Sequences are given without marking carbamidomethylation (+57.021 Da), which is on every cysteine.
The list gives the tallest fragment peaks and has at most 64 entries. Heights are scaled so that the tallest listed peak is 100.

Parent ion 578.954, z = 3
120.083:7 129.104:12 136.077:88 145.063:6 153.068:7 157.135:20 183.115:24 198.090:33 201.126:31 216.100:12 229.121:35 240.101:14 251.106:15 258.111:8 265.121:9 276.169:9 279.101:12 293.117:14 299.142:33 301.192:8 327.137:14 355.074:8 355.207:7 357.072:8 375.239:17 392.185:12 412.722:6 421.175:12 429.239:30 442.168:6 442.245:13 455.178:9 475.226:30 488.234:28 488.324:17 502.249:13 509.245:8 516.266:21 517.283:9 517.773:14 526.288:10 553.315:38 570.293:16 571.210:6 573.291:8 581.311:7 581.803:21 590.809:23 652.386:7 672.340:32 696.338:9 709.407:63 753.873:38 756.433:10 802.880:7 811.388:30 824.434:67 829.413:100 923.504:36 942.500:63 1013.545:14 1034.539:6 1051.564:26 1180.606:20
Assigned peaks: y_4 = 553.315, y_5 +V = 652.386, y_6 +G = 709.407, y_6++ = 355.207, y_7 +D = 824.434, y_7++ = 412.722, y_8 +V = 923.504, y_9 +Q = 1051.564, y_9++ = 526.288, y_10 +E = 1180.606, y_10++ = 590.809, y_11++ +Y = 672.340, y_12++ +Y = 753.873, y_13++ +D = 811.388, b_2 +LD = 229.121, b_3 +Y = 392.185, y_1-H2O = 129.104, y_9-NH3 = 1034.539, y_9-H2O++ = 517.283, y_9-NH3++ = 517.773, y_10-H2O++ = 581.803, y_13-NH3++ = 802.880, a_2 = 201.126, EQ-H2O internal = 240.101, SY internal = 251.106, EQ internal = 258.111, YE-CO internal = 265.121, DY internal = 279.101, YE internal = 293.117, YY-CO internal = 299.142, YY internal = 327.137, YEQ internal = 421.175, DYY internal = 442.168, DYYE internal = 571.210, Imm-Y = 136.077
Top candidate: LDYYEQVDGVSYRK
Confidence in the match: 0.99
Mods: none | Molecular formula: C78H115N19O26 | Theoretical neutral mass: 1733.8261 Da | Bond coverage: 10 of 13 | Taxon: Homo sapiens | Stretches of unproven order: S11-K14

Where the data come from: The sample comes from Homo sapiens. Fragmented by HCD.